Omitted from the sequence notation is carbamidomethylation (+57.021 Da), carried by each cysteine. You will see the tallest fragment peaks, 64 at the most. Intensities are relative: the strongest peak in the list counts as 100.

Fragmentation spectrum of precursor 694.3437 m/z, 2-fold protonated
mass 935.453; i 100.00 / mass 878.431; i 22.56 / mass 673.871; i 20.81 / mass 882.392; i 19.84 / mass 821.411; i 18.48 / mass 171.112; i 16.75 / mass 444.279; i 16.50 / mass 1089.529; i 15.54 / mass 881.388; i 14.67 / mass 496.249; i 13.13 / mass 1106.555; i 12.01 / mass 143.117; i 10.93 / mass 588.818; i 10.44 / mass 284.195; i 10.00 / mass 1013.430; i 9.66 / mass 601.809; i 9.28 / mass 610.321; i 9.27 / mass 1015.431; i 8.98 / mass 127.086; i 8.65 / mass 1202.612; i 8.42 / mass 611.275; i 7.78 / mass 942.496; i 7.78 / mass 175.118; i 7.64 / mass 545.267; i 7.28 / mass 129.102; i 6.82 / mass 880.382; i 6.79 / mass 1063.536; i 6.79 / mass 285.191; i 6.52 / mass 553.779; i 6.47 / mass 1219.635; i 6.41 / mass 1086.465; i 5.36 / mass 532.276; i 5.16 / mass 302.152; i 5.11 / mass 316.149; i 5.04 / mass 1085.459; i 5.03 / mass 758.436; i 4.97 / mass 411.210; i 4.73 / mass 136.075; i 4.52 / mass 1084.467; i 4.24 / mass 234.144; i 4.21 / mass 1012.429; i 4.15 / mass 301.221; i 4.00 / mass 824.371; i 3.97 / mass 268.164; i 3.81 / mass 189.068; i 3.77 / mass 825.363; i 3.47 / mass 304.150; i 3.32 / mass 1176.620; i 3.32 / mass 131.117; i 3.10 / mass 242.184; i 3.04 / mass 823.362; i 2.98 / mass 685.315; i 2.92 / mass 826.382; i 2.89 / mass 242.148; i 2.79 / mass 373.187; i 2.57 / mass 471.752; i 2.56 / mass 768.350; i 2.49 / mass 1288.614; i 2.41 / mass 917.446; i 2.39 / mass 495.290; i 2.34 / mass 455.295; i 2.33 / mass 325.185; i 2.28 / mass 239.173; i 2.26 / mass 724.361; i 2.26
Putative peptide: VDDGGWNTVPISK (prob. 65%); or something unlisted (prob. 35%)
Measured neutral mass: 1386.673 Da
Assigned peaks:
mass 935.453; i 100.00; ion none / mass 878.431; i 22.56; ion none / mass 673.871; i 20.81; ion none / mass 882.392; i 19.84; ion none / mass 821.411; i 18.48; ion none / mass 171.112; i 16.75; ion none / mass 444.279; i 16.50; ion y4 / mass 1089.529; i 15.54; ion none / mass 881.388; i 14.67; ion none / mass 496.249; i 13.13; ion none / mass 1106.555; i 12.01; ion none / mass 143.117; i 10.93; ion none / mass 588.818; i 10.44; ion none / mass 284.195; i 10.00; ion none / mass 1013.430; i 9.66; ion none / mass 601.809; i 9.28; ion none / mass 610.321; i 9.27; ion none / mass 1015.431; i 8.98; ion none / mass 127.086; i 8.65; ion none / mass 1202.612; i 8.42; ion none / mass 611.275; i 7.78; ion none / mass 942.496; i 7.78; ion none / mass 175.118; i 7.64; ion none / mass 545.267; i 7.28; ion none / mass 129.102; i 6.82; ion y1-H2O / mass 880.382; i 6.79; ion none / mass 1063.536; i 6.79; ion none / mass 285.191; i 6.52; ion none / mass 553.779; i 6.47; ion none / mass 1219.635; i 6.41; ion none / mass 1086.465; i 5.36; ion none / mass 532.276; i 5.16; ion none / mass 302.152; i 5.11; ion none / mass 316.149; i 5.04; ion none / mass 1085.459; i 5.03; ion none / mass 758.436; i 4.97; ion y7 / mass 411.210; i 4.73; ion none / mass 136.075; i 4.52; ion none / mass 1084.467; i 4.24; ion none / mass 234.144; i 4.21; ion y2 / mass 1012.429; i 4.15; ion none / mass 301.221; i 4.00; ion none / mass 824.371; i 3.97; ion none / mass 268.164; i 3.81; ion none / mass 189.068; i 3.77; ion none / mass 825.363; i 3.47; ion none / mass 304.150; i 3.32; ion none / mass 1176.620; i 3.32; ion none / mass 131.117; i 3.10; ion none / mass 242.184; i 3.04; ion none / mass 823.362; i 2.98; ion none / mass 685.315; i 2.92; ion none / mass 826.382; i 2.89; ion none / mass 242.148; i 2.79; ion none / mass 373.187; i 2.57; ion none / mass 471.752; i 2.56; ion none / mass 768.350; i 2.49; ion none / mass 1288.614; i 2.41; ion y12 / mass 917.446; i 2.39; ion none / mass 495.290; i 2.34; ion none / mass 455.295; i 2.33; ion none / mass 325.185; i 2.28; ion none / mass 239.173; i 2.26; ion none / mass 724.361; i 2.26; ion none

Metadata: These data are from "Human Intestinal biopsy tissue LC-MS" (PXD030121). The origin of the sample is Homo sapiens. The sample: material: colon biopsy tissue; clinical group: severe ulcerative colitis; treatment: none (no infliximab history). Digestion enzyme: trypsin. Mass spectrometer Orbitrap Exploris 480, fragmentation HCD.